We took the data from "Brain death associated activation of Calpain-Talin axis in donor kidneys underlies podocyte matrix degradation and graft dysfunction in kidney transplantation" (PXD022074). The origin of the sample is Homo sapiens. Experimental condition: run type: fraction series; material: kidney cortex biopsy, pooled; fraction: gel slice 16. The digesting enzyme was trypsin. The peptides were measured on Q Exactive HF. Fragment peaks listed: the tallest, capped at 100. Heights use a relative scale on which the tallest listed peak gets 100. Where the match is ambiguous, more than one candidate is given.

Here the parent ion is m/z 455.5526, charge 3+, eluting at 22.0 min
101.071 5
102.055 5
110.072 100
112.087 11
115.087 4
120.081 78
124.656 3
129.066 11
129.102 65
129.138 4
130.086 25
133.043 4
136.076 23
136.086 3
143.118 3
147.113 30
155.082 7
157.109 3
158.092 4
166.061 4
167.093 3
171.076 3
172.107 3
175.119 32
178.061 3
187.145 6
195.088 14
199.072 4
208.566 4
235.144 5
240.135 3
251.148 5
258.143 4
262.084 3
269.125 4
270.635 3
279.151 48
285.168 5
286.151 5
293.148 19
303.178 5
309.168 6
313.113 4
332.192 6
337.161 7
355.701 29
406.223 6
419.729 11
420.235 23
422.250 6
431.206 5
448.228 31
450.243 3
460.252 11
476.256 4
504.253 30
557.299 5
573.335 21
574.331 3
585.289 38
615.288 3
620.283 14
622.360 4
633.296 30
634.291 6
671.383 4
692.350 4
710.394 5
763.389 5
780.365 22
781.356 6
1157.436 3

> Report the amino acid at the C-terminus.
That is arginine (R).

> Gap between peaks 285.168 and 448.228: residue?
Delta = 163.060; match: tyrosine (Y) (residue mass 163.063).

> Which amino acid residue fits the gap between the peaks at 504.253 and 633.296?
The observed gap, 129.043, agrees with the residue mass of glutamate (E), 129.043.

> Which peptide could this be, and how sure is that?
RQYHFESNQR, 0.99

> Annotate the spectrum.
175.12: y1; 303.18: y2; 504.25: y4; 633.30: y5; 780.37: y6; 285.17: b2; 448.23: b3; 585.29: b4; 293.15: b4(2+); 431.21: b6(2+); 157.11: y1-H2O; 158.09: y1-NH3; 286.15: y2-NH3; 615.29: y5-H2O; 420.24: a3; 557.30: a4; 101.07: imm. Q; 102.06: imm. E; 110.07: imm. H; 112.09: imm. R-NH3; 120.08: imm. F; 136.08: imm. Y
Probable second peptide in the scan: AGAHLQGGAK, 2+, precursor 455.25. Ions: 129.07: b2; 147.11: y1; 332.19: y4; 337.16: b4; 450.24: b5; 460.25: y5; 573.34: y6; 692.35: b8; 710.39: y7; 763.39: b9